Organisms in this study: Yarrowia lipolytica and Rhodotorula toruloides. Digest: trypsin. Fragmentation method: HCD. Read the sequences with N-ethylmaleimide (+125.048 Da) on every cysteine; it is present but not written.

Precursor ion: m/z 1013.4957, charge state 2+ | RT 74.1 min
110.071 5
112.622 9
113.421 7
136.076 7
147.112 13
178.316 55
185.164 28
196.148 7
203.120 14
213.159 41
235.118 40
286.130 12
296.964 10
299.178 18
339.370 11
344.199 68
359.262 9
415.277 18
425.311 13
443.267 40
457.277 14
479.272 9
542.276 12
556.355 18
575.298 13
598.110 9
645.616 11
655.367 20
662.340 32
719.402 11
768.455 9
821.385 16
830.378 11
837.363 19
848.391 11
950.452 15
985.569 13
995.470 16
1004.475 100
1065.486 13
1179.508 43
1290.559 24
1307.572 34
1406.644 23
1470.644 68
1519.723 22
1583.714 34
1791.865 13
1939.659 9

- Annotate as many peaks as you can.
  immonium Y 136.076
y1 147.112
a2 185.164
b2 213.159
b3 344.199
b4 443.267
b5 556.355
y5 575.298
b6 719.402
y7 837.363
y8 950.452
precursor-H2O^2 1004.475
y9 1065.486
y10 1179.508
y11-NH3 1290.559
y11 1307.572
y12-CH4SO 1406.644
y12 1470.644
y13-CH4SO 1519.723
y13 1583.714

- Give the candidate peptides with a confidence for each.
  VLMVLYQNDIM(+15.99)DEDAIK
Probability: 0.99

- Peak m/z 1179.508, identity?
  m/z 1179.508 corresponds to y10, i.e. the last 10 residues (NDIMDEDAIK), charge 1+.